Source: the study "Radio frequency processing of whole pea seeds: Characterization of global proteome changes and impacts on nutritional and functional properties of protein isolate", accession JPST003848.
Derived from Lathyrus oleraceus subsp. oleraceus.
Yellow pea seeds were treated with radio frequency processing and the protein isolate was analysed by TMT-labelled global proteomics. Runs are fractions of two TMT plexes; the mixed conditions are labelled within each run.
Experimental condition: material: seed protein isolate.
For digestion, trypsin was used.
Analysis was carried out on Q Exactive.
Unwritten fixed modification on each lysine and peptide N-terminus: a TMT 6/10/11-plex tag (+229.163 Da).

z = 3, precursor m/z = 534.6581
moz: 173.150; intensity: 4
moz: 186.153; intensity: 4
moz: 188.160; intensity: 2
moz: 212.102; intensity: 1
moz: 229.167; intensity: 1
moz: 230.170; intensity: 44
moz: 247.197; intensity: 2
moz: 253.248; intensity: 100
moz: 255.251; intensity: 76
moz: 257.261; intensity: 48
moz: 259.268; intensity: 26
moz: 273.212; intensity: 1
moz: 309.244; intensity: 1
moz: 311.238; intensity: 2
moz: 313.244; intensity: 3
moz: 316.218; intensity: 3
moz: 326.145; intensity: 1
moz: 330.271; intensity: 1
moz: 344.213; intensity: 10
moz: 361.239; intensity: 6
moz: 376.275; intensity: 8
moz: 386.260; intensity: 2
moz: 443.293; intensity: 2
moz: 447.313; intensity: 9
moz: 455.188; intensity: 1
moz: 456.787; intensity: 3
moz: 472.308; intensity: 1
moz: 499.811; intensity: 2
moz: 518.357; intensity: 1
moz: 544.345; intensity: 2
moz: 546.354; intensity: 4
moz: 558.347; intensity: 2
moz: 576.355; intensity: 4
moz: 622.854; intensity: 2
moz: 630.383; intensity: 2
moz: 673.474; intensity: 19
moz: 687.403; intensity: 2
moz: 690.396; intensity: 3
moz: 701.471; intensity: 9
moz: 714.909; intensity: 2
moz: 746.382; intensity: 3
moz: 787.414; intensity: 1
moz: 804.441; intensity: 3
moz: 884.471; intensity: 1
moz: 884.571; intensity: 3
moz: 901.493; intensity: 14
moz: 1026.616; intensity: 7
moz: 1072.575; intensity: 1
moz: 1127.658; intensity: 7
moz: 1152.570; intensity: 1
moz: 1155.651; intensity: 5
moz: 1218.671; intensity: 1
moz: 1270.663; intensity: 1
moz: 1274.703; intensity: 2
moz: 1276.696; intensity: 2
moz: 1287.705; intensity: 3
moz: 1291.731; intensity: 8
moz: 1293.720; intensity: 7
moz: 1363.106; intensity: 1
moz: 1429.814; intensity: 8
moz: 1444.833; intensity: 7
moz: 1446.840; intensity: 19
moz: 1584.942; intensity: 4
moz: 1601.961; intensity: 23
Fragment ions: 376.275 [y1 +K], 447.313 [y2 +A], 576.355 [y3 +E], 690.396 [y4 +N], 804.441 [y5 +N], 901.493 [y6 +P], 344.213 [b1 +N], 701.471 [b2 +K], 456.787 [b4++ +PN], 1026.616 [b5 +N], 1155.651 [b6 +E], 558.347 [y3-H2O], 787.414 [y5-NH3], 884.471 [y6-NH3], 316.218 [a1], 673.474 [a2], 1127.658 [a6], 1601.961 [parent], 230.170 [whole tag]
Top hit: NKPNNEAK (prob. 0.99)
Mods: only the fixed ones | Chemical formula: C61[13C]12H123N16[15N]3O20 | Share of listed intensity explained: 32% | Neutral mass: 1600.952 Da | Residues the ladder does not order: none